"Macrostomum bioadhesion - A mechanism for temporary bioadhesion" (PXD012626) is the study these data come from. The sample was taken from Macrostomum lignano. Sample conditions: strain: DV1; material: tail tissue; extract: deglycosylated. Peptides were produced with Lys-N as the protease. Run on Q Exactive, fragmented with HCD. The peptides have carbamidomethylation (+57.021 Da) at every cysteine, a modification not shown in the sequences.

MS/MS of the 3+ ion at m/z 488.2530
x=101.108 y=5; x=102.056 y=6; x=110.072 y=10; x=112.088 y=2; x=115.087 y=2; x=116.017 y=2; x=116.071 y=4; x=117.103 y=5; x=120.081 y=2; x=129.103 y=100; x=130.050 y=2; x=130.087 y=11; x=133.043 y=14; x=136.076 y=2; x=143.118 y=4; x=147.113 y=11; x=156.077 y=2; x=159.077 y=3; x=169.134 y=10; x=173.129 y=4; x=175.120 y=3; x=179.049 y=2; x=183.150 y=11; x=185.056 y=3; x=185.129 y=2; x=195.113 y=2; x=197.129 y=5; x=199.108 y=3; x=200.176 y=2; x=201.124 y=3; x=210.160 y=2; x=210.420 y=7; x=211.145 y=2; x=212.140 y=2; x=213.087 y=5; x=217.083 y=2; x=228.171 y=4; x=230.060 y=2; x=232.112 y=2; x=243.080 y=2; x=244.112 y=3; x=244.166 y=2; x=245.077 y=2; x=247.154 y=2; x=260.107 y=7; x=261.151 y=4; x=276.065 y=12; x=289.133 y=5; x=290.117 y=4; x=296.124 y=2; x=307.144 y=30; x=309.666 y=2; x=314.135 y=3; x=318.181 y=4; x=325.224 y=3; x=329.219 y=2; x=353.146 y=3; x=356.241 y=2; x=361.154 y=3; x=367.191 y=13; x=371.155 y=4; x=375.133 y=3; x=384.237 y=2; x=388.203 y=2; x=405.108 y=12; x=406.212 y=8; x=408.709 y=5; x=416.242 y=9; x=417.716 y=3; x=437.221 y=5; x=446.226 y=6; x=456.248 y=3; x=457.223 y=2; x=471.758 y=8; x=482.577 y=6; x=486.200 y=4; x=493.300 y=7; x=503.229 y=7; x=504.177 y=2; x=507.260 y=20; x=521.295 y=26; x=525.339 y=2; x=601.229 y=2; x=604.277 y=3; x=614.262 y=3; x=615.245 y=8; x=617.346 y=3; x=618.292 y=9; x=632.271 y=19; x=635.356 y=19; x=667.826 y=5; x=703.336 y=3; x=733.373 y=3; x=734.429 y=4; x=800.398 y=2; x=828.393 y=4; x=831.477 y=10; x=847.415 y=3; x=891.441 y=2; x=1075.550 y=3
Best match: KVCDEPVKTVCK
Confidence in the match: secure, 99%
Molecular formula: C61H107N17O20S2; Mass error: +3.5 ppm; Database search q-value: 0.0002; Species: Macrostomum lignano; Observed mass: 1461.737 Da
Identified fragments:
a1: 101.108
immonium E: 102.056
y1-H2O: 129.103
y1-NH3: 130.087
immonium C(cam): 133.043
y1: 147.113
a2: 200.176
b2-H2O: 210.160
b2-NH3: 211.145
b2: 228.171
y2-H2O: 289.133
y2-NH3: 290.117
y2: 307.144
y5-NH3++: 309.666
y5++: 318.181
int. PVK: 325.224
int. VKT: 329.219
int. TVC: 361.154
int. VCD: 375.133
b3: 388.203
int. CDE: 405.108
y3: 406.212
y7++: 416.242
y8-H2O++: 471.758
p-NH3+++: 482.577
b4-NH3: 486.200
b4: 503.229
int. VCDE: 504.177
y4: 507.260
int. PVKTV: 525.339
a5: 604.277
b5-H2O: 614.262
b5-NH3: 615.245
y5-H2O: 617.346
y10++: 618.292
b5: 632.271
y5: 635.356
y11++: 667.826
y6: 734.429
a7: 800.398
b7: 828.393
y7: 831.477
y9: 1075.550